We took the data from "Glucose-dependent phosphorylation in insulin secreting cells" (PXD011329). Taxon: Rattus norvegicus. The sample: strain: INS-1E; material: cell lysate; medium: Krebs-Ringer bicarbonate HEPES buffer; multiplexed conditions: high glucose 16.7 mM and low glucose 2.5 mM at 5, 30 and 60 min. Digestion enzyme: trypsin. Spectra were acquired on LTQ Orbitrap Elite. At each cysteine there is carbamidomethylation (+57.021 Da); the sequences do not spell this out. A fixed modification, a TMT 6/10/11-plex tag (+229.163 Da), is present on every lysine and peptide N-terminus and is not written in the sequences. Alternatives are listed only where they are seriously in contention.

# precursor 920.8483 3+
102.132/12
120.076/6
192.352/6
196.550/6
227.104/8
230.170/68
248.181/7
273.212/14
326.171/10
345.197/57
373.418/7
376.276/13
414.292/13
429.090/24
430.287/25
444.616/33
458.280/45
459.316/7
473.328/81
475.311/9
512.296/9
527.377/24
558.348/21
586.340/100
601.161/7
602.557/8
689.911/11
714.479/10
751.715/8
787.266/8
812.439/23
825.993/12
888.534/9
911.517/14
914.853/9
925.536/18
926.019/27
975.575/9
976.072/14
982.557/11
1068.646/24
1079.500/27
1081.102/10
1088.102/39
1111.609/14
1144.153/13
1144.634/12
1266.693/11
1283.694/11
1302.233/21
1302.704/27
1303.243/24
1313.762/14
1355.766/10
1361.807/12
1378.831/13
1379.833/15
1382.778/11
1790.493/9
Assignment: DIQPEVAEATVPGRPGAELQPK, probability 99%
PTMs: only the fixed ones
Chemical formula: C116[13C]8H204N30[15N]2O38
Error: +0.3 ppm
Matched intensity: 52%
Bonds covered: 11 of 21
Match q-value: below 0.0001
Taxon: Rattus norvegicus
Measured neutral mass: 2759.523 Da
Order not fixed by the main ion series: P4-E5, E8-V11, P12-R14, P15-E18, L19-Q20
Annotation:
- 376.276: y1
- 473.328: y2
- 714.479: y4
- 1068.646: y8
- 689.911: y11++
- 925.536: y16++
- 1088.102: y19++
- 345.197: b1
- 458.280: b2
- 586.340: b3
- 812.439: b5
- 911.517: b6
- 982.557: b7
- 430.287: a2
- 558.348: a3
- 914.853: prec-H2O+++
- 227.104: internal PE
- 326.171: internal PEV
- 230.170: whole tag